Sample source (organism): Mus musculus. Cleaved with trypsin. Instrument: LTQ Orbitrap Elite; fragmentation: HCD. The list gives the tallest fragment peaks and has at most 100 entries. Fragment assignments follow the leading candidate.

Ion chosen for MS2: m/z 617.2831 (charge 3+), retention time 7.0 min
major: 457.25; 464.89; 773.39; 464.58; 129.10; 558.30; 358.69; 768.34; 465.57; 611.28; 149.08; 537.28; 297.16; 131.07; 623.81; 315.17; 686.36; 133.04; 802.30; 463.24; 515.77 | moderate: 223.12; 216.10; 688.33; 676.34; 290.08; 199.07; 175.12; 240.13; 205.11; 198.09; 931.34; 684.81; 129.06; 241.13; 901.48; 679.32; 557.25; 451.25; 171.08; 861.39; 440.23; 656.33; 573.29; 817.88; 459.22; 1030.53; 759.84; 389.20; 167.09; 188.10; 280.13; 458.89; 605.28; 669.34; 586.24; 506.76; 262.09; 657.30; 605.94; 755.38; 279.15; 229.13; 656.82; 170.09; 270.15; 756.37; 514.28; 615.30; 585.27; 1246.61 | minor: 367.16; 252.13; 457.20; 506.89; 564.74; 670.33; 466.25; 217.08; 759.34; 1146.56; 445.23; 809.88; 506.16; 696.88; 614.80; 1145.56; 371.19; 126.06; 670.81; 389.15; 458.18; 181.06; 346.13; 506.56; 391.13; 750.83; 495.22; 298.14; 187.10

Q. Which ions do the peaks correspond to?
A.
y1 +R: 175.12
y4 +PGQ: 457.25
y4^2: 229.13
y5 +T: 558.30
y6 +Q: 686.36
y7 +S: 773.39
y8 +K: 901.48
y8^2: 451.25
y9 +E: 1030.53
y9^2: 515.77
y10 +D: 1145.56
y10^2: 573.29
y11 +T: 1246.61
y11^2: 623.81
y12^2 +E: 688.33
y13^2 +C[Carbamidomethyl]: 768.34
y14^2 +V: 817.88
y15^2 +S: 861.39
b2 +QS: 216.10
b3 +V: 315.17
y4-NH3: 440.23
y6-NH3: 669.34
y7-H2O: 755.38
y7-NH3: 756.37
y9-H2O^2: 506.76
y11-H2O^2: 614.80
y11-NH3^2: 615.30
y12-H2O^2: 679.32
y13-H2O^2: 759.34
y13-NH3^2: 759.84
b2-H2O: 198.09
b2-NH3: 199.07
b3-H2O: 297.16
b3-NH3: 298.14
b5-H2O: 586.24
b7-H2O: 802.30
b8-H2O: 931.34
a2: 188.10
p-H2O^3: 611.28
internal TD: 217.08
internal C[Carbamidomethyl]E-CO: 262.09
internal C[Carbamidomethyl]E: 290.08
internal ETD: 346.13
internal C[Carbamidomethyl]ET: 391.13
internal C[Carbamidomethyl]ETD: 506.16
imm C(cam): 133.04
y10+i: 1146.56

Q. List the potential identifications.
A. QSVC[Carbamidomethyl]ETDEKSQTPGQR [very high, 99%]

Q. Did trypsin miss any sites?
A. 1, on the C-terminal side of K9.

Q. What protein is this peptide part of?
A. RIKEN cDNA 4930407I10 gene (4930407I10Rik, D3Z5T8), residues 937 to 952.